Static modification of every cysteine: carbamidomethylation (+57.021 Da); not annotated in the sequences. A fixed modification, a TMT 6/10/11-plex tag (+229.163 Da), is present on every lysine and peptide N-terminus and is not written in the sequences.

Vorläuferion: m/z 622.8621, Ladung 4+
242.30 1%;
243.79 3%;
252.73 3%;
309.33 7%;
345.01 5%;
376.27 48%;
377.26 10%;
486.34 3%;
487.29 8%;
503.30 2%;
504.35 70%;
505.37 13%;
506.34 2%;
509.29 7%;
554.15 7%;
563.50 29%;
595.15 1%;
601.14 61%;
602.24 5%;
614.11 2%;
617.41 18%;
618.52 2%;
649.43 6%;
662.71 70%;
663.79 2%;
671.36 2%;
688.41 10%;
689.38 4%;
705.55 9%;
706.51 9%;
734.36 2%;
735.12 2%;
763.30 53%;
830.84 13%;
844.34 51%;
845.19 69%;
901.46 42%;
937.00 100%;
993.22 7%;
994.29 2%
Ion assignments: y1 = 376.27, y2 = 504.35, y2++ = 252.73, y3 = 617.41, y3++ = 309.33, y4 = 688.41, y4++ = 345.01, b9++ = 649.43, b12++ = 763.30, b13++ = 844.34, b14++ = 901.46, b15++ = 937.00, b16++ = 993.22, y2-H2O = 486.34, y2-NH3 = 487.29, y1 13C = 377.26, y2 13C = 505.37, y4 13C = 689.38
Ranking:
1) YPTVHEIEVIGGYLALQK	0.99
Mods: only the fixed ones
Formula: C111[13C]8H188N24[15N]2O31
Theoretical neutral mass: 2487.4143 Da
Precursor mass error: +2.0 ppm
Bonds covered: 7 of 17
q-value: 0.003
Taxon: Homo sapiens
Precursor neutral mass: 2487.419 Da

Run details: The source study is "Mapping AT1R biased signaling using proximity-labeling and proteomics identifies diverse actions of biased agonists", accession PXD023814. The biological material was derived from Homo sapiens. Recorded for this sample: material: cells (streptavidin-enriched proximity-labeled proteins); genotype: doxycycline-inducible AT1R-APEX overexpression; extract: biotin-streptavidin enrichment; method: TMT multiplexed labeling, Orbitrap. Proteins were cut into peptides with trypsin. Ion dissociation was performed by CID. Fragment tolerance: 0.5 m/z.